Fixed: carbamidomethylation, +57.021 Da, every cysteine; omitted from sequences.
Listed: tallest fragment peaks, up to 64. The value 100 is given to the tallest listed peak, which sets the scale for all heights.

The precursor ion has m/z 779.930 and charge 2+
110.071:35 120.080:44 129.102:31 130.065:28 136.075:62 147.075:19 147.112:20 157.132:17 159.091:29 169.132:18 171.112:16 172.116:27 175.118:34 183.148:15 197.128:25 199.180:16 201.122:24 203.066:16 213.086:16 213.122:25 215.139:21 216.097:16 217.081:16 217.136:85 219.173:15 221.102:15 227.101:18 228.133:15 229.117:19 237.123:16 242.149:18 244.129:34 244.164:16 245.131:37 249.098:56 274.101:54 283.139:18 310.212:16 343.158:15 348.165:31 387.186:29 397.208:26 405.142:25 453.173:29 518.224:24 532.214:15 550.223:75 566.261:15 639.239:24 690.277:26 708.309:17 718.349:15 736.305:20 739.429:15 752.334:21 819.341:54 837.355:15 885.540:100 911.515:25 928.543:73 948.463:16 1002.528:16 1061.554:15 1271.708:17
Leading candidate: MISDAIPELK[Carbamyl]ASIK
ID confidence: 0.30
Other possibilities: MISDAIPELKASIK[Carbamyl], 0.05
Observed mass: 1557.845 Da
Ions assigned, taking the likeliest candidate: y1 at 147.11, y8 at 928.54, b2 at 245.13, b5 at 518.22, y1-18 at 129.10, y8-17 at 911.52, a2 at 217.14

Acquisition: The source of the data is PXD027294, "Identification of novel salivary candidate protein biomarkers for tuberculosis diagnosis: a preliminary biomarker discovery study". The sample was sourced from Homo sapiens. Experimental condition: material: saliva. Enzymatic digestion was performed using trypsin. Mass spectrometer Q Exactive, fragmentation HCD.